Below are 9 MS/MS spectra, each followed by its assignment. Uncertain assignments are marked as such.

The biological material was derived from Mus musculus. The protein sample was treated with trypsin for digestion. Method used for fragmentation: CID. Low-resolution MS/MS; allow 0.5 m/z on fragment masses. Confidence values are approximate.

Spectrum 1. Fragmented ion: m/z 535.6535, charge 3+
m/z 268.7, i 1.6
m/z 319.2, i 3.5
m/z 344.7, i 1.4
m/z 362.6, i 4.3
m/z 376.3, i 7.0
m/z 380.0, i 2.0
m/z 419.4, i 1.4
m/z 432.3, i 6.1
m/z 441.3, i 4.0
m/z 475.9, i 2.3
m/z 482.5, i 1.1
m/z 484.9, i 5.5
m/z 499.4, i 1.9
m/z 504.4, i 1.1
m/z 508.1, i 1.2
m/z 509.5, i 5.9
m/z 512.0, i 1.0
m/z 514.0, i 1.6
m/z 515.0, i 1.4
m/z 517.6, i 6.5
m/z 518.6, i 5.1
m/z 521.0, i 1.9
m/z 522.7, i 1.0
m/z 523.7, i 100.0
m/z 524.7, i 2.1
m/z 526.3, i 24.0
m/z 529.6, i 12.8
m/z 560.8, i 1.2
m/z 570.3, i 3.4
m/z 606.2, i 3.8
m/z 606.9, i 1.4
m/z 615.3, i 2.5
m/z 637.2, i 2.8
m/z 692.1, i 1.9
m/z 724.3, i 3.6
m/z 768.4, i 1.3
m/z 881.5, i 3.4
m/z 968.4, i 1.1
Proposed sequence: (tmt)-NLIPTISTC(cam)K(tmt)
Posterior probability: 99%
Interpreted peaks: y1 = 376.3, y3 = 637.2, y3(2+) = 319.2, y4 = 724.3, y4(2+) = 362.6, b3 = 570.3, b6 = 881.5, b6(2+) = 441.3, b7(2+) = 484.9, b9(2+) = 615.3, b6-H2O(2+) = 432.3, b7-H2O(2+) = 475.9, b8-H2O(2+) = 526.3, b9-H2O(2+) = 606.2, precursor-H2O(3+) = 529.6

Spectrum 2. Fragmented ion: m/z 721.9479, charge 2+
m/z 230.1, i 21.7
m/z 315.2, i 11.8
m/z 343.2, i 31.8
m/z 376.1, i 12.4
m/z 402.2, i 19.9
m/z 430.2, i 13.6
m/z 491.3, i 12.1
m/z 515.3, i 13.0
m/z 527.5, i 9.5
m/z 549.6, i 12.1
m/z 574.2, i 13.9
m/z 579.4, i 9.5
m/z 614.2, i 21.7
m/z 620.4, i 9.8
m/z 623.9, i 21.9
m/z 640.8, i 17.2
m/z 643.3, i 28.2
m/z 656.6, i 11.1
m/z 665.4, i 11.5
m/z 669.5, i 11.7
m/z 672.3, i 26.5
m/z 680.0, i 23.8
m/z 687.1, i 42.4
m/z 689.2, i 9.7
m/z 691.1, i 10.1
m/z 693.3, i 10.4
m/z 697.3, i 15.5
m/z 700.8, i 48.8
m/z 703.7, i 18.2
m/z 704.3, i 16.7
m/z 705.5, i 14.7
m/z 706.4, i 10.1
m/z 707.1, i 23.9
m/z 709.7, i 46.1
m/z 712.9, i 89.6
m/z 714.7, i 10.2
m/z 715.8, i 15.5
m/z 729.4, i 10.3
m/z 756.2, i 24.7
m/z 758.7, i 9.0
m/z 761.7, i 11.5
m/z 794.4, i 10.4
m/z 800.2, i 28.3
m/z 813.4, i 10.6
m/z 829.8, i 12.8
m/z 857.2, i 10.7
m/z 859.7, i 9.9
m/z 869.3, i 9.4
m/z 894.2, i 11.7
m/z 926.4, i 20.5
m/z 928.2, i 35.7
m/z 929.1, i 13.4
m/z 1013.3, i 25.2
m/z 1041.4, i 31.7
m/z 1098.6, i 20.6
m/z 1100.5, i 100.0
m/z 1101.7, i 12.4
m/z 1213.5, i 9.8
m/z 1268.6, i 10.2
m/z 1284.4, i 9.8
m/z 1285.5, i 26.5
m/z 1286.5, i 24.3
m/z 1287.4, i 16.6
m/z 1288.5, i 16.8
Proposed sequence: (tmt)-LSSGILGAIGLGR
Posterior probability: 99%
Interpreted peaks: y5 = 515.3, y7 = 643.3, y8 = 756.2, y9 = 869.3, y10 = 926.4, y11 = 1013.3, y12 = 1100.5, b1 = 343.2, b2 = 430.2, b4 = 574.2, b5 = 687.1, b6 = 800.2, b7 = 857.2, b8 = 928.2, b9 = 1041.4, b10 = 1098.6, b12 = 1268.6, a1 = 315.2, y4 or a2 = 402.2, precursor-H2O(2+) = 712.9, b8 isotope = 929.1, y12 isotope = 1101.7

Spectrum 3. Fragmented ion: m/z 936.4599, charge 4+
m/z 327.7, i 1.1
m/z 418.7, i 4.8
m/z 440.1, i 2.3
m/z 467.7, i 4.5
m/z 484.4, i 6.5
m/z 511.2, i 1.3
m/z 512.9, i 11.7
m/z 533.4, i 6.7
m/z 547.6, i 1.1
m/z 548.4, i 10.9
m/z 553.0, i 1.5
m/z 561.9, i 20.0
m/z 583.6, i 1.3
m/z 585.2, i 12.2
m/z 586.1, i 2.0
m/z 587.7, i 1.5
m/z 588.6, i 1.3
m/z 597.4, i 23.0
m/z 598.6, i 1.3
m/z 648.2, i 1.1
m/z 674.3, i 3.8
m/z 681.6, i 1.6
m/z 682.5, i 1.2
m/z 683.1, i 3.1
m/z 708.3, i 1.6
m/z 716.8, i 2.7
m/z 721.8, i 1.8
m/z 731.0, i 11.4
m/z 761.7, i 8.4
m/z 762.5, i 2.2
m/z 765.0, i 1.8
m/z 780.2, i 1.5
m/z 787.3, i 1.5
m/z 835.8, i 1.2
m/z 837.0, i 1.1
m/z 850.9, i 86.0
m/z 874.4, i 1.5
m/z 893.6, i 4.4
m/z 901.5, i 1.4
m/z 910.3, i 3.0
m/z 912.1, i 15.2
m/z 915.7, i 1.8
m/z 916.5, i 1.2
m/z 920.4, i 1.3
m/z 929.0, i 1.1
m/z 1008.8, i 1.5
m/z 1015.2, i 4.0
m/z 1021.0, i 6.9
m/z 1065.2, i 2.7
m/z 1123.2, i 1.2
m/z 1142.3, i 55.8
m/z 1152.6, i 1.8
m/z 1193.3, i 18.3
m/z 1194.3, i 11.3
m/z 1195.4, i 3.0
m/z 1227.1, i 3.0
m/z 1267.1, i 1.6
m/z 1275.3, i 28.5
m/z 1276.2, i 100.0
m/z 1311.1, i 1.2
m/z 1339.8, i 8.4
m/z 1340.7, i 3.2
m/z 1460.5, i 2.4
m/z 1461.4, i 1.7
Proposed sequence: (tmt)-QS(ph)GTPPGMGAPGIPGASIVGGAGGREPSTTSGGGQLNR
Posterior probability: 55%
Other candidates: (tmt)-QSGT(ph)PPGMGAPGIPGASIVGGAGGREPSTTSGGGQLNR (prob. 35%)
The site of the modification is ambiguous.
Interpreted peaks under the best match: y25(2+) = 1142.3, y27(2+) = 1227.1, y28(3+) = 850.9, y30(2+) = 1339.8, y30(3+) = 893.6, b7(2+) = 467.7, b8(2+) = 533.4, b9(2+) = 561.9, b10 = 1193.3, b12(2+) = 674.3, b13 = 1460.5, b4-H3PO4 = 585.2, b7-H3PO4(2+) = 418.7, b9-H3PO4(2+) = 512.9, b10-H3PO4(2+) = 548.4, precursor-H3PO4(4+) = 912.1, b4-H3PO4 isotope = 586.1, b10 isotope = 1194.3, b13 isotope = 1461.4

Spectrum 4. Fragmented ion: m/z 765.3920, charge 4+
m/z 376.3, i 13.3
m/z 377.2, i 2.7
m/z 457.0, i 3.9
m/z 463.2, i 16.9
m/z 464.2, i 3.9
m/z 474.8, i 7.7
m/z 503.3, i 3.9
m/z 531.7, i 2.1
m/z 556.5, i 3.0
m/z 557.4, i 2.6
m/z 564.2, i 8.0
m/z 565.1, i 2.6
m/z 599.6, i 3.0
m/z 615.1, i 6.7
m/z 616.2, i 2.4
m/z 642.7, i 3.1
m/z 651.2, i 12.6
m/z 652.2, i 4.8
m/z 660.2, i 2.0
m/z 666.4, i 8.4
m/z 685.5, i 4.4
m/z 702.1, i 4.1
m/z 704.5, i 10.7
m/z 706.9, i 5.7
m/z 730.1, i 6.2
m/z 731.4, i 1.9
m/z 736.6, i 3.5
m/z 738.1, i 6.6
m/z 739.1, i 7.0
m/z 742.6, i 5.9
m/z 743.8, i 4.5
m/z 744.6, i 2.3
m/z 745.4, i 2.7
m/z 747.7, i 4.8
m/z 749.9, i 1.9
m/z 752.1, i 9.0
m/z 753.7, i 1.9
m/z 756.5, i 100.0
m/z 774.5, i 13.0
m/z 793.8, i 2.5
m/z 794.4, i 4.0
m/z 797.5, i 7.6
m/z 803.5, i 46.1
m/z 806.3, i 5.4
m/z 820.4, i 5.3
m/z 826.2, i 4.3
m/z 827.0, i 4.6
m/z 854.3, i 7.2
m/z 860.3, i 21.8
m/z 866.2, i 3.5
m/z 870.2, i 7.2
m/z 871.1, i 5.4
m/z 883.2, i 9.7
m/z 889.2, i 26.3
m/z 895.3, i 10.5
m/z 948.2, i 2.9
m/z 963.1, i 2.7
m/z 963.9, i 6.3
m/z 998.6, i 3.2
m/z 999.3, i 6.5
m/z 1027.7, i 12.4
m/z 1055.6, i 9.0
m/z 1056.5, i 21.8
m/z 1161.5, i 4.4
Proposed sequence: (tmt)-ELENHFLGGGEAGAQGEAGGPLSSTSK(tmt)
Posterior probability: 99%
Interpreted peaks: y1 = 376.3, y2 = 463.2, y3 = 564.2, y4 = 651.2, y5 = 738.1, b6 = 999.3, b14(2+) = 806.3, b15(2+) = 870.2, b19(2+) = 1027.7, b20(2+) = 1056.5, y1 isotope = 377.2, y2 isotope = 464.2, y3 isotope = 565.1, y4 isotope = 652.2

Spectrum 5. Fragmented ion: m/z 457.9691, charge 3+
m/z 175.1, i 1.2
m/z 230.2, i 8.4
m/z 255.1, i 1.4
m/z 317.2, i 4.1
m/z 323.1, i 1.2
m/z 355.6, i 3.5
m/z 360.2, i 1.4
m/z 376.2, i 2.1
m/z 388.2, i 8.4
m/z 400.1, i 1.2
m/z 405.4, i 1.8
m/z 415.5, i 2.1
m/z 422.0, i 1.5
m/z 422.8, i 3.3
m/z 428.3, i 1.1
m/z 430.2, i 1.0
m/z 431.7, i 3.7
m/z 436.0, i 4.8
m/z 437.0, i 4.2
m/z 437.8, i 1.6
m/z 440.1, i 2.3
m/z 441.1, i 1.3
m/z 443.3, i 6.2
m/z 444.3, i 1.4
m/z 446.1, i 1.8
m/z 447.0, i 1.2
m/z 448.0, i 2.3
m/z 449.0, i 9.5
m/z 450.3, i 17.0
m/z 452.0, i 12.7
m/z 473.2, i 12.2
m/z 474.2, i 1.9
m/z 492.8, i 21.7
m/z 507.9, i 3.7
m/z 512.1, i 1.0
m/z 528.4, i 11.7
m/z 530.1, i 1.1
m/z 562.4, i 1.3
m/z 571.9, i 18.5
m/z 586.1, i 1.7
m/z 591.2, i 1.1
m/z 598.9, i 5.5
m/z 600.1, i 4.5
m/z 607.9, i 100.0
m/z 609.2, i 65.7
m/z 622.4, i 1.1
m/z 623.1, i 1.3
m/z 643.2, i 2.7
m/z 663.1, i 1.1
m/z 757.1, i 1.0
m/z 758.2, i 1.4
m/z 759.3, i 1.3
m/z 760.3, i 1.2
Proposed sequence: (tmt)-SAPGK(tmt)PK(tmt)
Posterior probability: 99%
Interpreted peaks: y1 = 376.2, y2 = 473.2, y5(2+) = 492.8, y6(2+) = 528.4, b1 = 317.2, b2 = 388.2, b5(2+) = 450.3, precursor-H2O(3+) = 452.0, y2 isotope = 474.2

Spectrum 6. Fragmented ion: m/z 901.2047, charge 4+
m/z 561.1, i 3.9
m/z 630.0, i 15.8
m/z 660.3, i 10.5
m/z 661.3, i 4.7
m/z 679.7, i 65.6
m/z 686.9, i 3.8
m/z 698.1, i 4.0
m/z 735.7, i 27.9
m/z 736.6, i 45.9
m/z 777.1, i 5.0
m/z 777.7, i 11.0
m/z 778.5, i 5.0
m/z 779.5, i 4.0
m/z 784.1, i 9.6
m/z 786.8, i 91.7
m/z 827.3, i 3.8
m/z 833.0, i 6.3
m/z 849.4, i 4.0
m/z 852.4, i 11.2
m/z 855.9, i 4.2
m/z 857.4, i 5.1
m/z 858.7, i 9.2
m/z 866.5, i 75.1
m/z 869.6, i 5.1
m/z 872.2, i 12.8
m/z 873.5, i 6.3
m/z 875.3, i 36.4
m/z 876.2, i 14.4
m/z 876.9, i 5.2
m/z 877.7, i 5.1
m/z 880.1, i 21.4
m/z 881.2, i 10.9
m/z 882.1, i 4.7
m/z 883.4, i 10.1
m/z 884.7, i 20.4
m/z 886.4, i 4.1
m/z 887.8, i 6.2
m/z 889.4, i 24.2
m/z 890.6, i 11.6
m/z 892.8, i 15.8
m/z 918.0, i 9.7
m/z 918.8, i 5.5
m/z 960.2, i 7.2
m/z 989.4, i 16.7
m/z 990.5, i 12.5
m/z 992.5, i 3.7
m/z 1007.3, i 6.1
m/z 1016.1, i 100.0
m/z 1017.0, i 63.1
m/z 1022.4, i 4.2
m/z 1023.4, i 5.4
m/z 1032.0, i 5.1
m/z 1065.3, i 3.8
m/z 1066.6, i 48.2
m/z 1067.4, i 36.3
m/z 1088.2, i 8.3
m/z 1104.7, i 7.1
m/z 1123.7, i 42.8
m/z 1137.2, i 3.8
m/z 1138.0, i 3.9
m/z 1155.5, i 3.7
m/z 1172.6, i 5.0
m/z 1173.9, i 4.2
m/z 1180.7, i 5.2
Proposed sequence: (tmt)-FLAVSQNPGDVLTPVPTGSQEFGAADQQDDLR
Posterior probability: 90%
Interpreted peaks: y7 = 889.4, y8 = 960.2, y10 = 1088.2, y17(2+) = 918.0, y19(2+) = 1016.1, y20(2+) = 1066.6, y22(2+) = 1172.6, b3 = 561.1, b4 = 660.3, b6 = 875.3, b7 = 989.4, b10(2+) = 630.0, y7-NH3 = 872.2, b6-H2O = 857.4, b4 isotope = 661.3, b6 isotope = 876.2, y7 isotope = 890.6, b7 isotope = 990.5

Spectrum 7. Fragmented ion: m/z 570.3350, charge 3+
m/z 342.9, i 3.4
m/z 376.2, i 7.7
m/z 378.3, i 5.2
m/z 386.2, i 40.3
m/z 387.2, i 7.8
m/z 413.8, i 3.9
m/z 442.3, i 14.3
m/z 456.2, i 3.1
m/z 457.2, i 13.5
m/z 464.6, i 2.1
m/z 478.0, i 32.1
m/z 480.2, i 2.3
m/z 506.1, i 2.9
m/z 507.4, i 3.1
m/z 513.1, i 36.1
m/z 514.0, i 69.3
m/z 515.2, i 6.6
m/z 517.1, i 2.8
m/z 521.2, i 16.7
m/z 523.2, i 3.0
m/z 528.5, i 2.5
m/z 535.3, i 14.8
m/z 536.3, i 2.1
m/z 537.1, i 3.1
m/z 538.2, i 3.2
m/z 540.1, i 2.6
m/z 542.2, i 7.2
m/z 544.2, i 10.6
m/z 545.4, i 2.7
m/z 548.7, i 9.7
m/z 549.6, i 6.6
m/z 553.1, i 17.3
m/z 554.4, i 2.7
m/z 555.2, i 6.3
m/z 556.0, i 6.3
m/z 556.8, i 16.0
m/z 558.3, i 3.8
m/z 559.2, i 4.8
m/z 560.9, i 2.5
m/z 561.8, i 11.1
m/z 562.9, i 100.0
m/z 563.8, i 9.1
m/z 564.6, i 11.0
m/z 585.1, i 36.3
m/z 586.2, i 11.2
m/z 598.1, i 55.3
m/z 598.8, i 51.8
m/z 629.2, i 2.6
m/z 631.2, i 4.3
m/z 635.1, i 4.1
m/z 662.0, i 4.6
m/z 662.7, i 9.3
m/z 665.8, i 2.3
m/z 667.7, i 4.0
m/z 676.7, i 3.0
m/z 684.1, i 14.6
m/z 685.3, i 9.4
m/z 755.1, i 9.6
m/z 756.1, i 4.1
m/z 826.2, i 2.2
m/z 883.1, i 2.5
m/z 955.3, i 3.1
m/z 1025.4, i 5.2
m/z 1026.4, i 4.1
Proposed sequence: (tmt)-LLLEQGAAVAQPNR
Posterior probability: 99%
Interpreted peaks: y3 = 386.2, y4 = 514.0, y5 = 585.1, y6 = 684.1, y7 = 755.1, y9(2+) = 442.3, y10(2+) = 506.1, b1 = 342.9, b2 = 456.2, b7(2+) = 478.0, b8 = 1025.4, b8(2+) = 513.1, b9(2+) = 562.9, b10(2+) = 598.1, b11(2+) = 662.7, y3 isotope = 387.2, y5 isotope = 586.2, y7 isotope = 756.1, b8 isotope = 1026.4

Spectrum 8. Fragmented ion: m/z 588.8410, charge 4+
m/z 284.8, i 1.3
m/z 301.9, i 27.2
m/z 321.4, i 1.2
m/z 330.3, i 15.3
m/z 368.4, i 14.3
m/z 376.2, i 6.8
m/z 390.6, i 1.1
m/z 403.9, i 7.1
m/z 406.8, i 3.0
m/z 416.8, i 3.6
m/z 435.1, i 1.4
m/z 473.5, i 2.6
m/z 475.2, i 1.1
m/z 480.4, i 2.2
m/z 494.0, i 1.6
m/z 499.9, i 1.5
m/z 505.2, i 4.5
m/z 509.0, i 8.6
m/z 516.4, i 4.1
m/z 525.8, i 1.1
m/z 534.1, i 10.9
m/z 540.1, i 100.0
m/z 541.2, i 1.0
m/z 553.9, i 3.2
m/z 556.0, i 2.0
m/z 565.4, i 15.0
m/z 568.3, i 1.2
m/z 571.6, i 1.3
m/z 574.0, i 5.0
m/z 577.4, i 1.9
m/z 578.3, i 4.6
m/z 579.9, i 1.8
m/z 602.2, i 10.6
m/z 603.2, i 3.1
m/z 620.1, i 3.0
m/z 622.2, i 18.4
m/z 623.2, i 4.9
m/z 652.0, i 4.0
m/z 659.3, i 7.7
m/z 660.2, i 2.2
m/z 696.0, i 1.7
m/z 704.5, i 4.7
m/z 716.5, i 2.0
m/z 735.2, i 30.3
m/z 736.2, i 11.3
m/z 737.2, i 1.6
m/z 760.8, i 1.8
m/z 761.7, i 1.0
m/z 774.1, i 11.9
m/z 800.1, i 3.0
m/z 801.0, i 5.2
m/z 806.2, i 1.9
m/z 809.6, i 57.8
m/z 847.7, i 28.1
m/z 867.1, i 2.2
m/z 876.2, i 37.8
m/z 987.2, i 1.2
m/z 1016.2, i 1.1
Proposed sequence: (tmt)-STGFIPIK(tmt)EDFGPEK(tmt)
Posterior probability: 99%
Interpreted peaks: y1 = 376.2, y2 = 505.2, y3 = 602.2, y3(2+) = 301.9, y4 = 659.3, y4(2+) = 330.3, y8(2+) = 704.5, y10(2+) = 809.6, y10(3+) = 540.1, b4 = 622.2, b5 = 735.2, b8(2+) = 652.0, b10(2+) = 774.1, b11(2+) = 847.7, b12(2+) = 876.2, y3 isotope = 603.2, b4 isotope = 623.2, y4 isotope = 660.2, b5 isotope = 736.2

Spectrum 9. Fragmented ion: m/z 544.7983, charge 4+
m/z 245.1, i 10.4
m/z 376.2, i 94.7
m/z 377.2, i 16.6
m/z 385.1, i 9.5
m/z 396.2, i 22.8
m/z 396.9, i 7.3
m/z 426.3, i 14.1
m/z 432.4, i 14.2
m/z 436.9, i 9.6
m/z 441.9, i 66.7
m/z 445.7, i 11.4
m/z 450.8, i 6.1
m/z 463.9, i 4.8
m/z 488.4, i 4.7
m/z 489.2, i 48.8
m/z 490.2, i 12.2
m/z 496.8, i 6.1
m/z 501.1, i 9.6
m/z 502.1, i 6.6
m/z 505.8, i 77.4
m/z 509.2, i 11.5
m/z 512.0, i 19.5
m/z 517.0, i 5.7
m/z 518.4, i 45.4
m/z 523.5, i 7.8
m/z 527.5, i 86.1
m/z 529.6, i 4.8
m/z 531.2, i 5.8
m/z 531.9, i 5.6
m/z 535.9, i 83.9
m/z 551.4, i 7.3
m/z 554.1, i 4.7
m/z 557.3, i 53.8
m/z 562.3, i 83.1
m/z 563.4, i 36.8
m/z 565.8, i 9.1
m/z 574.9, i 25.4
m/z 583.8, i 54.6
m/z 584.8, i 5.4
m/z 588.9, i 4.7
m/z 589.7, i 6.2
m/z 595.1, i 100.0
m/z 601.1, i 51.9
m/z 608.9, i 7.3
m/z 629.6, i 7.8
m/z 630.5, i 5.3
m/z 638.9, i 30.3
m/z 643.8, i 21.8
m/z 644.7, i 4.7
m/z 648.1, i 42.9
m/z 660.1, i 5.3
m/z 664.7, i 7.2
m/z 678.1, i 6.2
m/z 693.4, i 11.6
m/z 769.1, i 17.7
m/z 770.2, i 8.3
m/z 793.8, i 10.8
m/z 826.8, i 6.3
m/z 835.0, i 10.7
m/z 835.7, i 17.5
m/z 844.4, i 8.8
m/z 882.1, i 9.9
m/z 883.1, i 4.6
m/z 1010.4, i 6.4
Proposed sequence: (tmt)-YTDC(cam)LQLYVNSTLK(tmt)
Posterior probability: 99%
Interpreted peaks: y1 = 376.2, y2 = 489.2, y2(2+) = 245.1, y5(2+) = 396.2, y6(2+) = 445.7, y7(2+) = 527.5, y8(2+) = 583.8, y9(2+) = 648.1, b4 = 769.1, b4(2+) = 385.1, b6 = 1010.4, b7(2+) = 562.3, b8(2+) = 643.8, b9(2+) = 693.4, b11(2+) = 793.8, b12(2+) = 844.4, y8-H2O(2+) = 574.9, y1 isotope = 377.2, y2 isotope = 490.2, b4 isotope = 770.2